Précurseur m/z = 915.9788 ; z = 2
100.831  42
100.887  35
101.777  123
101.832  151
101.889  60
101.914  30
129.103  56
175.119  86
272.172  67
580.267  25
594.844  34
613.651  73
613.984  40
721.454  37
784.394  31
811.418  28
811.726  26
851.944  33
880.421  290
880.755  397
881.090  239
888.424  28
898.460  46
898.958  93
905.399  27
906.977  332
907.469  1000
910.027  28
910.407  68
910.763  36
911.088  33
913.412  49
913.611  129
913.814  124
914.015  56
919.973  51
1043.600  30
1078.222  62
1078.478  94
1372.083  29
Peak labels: 175.119 y1 | 721.454 y5 | 594.844 y9++ | 851.944 y13++ | 1043.600 y8-NH3 | 906.977 precursor-H2O++ | 907.469 precursor-NH3++
Plausible peptides:
#1 QQQEEQPLEVRKYR | 0.90
Elemental formula: C78H127N25O26 | Calculated monoisotopic mass: 1829.9384 Da | Backbone bonds with an ion: 4 of 13 | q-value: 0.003

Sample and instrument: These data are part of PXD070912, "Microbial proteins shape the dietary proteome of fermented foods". Conditions of this sample: material: tempeh; extract: SDS lysate, S-Trap tryptic peptides. Digestion was done with trypsin. Spectra were recorded on Orbitrap Exploris 480 using HCD fragmentation.